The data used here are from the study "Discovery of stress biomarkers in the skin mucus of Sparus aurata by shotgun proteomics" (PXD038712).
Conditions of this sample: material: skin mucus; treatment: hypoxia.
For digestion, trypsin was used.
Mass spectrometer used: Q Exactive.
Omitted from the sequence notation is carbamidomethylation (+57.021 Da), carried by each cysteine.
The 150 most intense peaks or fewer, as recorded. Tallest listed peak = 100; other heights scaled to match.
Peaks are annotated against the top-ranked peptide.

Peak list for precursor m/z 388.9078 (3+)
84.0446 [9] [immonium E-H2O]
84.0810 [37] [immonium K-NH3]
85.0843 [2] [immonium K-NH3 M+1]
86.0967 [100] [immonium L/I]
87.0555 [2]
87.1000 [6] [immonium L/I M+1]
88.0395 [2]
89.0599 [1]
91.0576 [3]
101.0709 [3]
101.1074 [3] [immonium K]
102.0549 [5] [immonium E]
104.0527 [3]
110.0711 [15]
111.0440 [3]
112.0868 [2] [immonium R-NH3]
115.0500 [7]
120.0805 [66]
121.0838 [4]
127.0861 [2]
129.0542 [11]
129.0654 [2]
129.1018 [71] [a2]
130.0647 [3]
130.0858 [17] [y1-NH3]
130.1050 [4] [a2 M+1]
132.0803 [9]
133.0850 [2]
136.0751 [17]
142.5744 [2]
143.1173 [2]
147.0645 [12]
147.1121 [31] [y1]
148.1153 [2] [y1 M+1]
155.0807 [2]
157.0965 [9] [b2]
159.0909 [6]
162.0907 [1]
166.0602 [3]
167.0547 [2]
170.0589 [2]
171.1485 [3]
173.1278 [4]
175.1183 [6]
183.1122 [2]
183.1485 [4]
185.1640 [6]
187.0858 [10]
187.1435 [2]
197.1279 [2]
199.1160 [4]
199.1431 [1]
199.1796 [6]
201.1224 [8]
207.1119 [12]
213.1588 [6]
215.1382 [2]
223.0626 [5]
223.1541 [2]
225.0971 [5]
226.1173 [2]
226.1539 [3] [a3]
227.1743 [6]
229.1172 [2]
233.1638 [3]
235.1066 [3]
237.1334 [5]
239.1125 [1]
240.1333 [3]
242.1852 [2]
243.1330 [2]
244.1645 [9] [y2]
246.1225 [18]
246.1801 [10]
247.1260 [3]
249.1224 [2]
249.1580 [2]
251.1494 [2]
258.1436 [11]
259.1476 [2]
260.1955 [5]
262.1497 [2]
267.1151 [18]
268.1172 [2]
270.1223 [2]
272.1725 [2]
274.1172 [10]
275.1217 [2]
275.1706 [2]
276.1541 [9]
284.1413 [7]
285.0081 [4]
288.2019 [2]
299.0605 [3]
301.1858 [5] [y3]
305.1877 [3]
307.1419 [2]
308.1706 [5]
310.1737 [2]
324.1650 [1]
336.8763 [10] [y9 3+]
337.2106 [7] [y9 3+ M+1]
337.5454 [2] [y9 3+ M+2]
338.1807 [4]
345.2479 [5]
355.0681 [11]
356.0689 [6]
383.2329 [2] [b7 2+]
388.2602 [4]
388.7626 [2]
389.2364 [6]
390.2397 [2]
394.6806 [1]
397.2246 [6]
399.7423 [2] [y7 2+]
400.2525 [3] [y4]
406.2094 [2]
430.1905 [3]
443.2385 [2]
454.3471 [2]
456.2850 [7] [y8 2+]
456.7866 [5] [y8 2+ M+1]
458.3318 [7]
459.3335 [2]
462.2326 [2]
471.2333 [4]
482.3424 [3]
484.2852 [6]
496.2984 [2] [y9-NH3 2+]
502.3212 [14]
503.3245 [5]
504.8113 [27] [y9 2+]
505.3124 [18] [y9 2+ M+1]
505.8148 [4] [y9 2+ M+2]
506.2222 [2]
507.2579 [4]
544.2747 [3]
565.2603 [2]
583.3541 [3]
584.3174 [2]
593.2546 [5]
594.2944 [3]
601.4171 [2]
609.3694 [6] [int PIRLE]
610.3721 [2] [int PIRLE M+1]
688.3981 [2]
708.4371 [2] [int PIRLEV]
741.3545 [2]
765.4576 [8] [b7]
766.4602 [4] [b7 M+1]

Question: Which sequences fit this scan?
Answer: GVPIRLEVGPK (secure)
Probably co-isolated: DKGEYILVVK, 3+, precursor 388.56. Ions: 246.1801 y2; 345.2479 y3; 430.1905 b4; 458.3318 y4; 593.2546 b5